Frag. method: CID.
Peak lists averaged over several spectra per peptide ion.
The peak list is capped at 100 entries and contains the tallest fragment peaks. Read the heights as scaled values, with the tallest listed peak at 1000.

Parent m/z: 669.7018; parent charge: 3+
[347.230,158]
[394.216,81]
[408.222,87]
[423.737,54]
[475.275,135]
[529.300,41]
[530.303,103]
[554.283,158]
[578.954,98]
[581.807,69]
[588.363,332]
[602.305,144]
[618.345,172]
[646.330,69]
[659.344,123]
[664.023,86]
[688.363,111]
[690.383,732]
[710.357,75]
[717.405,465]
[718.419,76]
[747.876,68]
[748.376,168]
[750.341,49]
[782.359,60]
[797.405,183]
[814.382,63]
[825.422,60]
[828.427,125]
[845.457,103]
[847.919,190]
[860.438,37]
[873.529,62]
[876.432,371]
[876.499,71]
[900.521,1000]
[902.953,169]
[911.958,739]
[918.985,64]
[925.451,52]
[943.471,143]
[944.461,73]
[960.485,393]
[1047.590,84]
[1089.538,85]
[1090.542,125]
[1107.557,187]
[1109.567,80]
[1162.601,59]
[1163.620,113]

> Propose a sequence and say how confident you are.
1) AVLHPTAPLFDQELQSLK [0.99]

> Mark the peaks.
347.230: y3, 475.275: y4, 588.363: y5, 717.405: y6, 845.457: y7, 960.485: y8, 1107.557: y9, 554.283: y9^2, 659.344: y11^2, 918.985: y16^2, 690.383: b7, 394.216: b8^2, 900.521: b9, 1047.590: b10, 1162.601: b11, 581.807: b11^2, 710.357: b13^2, 828.427: y7-NH3, 943.471: y8-NH3, 1089.538: y9-H2O, 1090.542: y9-NH3, 602.305: y10-NH3^2, 664.023: parent-NH3^3, 718.419: y6 13C, 944.461: y8-NH3 13C

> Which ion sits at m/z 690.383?
The m/z 690.383 peak is b7, meaning the first 7 residues (AVLHPTA), charge 1+.

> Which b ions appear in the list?
b7, b8, b9, b10, b11 and b13.

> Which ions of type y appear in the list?
y3, y4, y5, y6, y7, y8, y9, y11 and y16.